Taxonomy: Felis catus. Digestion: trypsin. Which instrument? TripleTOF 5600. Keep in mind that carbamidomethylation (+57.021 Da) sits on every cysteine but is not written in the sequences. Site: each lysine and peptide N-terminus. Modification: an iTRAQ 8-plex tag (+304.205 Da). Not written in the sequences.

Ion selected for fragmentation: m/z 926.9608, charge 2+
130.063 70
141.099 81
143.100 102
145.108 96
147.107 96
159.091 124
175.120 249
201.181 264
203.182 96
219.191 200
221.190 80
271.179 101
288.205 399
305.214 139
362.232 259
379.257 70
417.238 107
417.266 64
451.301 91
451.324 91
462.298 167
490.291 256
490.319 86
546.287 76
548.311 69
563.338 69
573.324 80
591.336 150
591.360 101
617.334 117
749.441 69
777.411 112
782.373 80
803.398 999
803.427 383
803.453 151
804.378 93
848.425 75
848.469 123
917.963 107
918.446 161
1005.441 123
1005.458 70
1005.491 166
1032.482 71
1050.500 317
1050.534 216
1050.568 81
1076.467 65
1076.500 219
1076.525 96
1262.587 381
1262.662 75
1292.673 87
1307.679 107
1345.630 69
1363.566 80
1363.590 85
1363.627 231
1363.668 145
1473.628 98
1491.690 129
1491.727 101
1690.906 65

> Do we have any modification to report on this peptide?
Modifications to report: none.

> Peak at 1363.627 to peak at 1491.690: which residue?
Gap 128.063: glutamine (Q), residue mass 128.059.

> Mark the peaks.
imm W 159.091
y1 175.120
y2-NH3 271.179
y2 288.205
whole tag 305.214
b1 362.232
y3 417.238
a2 462.298
b2 490.291
y4 546.287
a3 563.338
b3-H2O 573.324
b3 591.336
y5 617.334
b4 777.411
y6 803.398
b5 848.469
precursor-H2O 2+ 917.963
y7 918.446
y8 1005.458
b7 1050.500
y9 1076.500
y10 1262.587
y11-H2O 1345.630
y11 1363.627
y12 1491.690

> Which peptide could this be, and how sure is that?
GQTWASDWAEELR [0.99]

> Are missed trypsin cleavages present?
Missed sites: 0.

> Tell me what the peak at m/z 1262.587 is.
The ion y10 gives the peak at m/z 1262.587; it corresponds to the last 10 residues (WASDWAEELR), charge 1+.

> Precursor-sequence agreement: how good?
Theory gives m/z 926.9602; the error is then +0.7 ppm.

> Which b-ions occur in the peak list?
b1, b2, b3, b4, b5 and b7.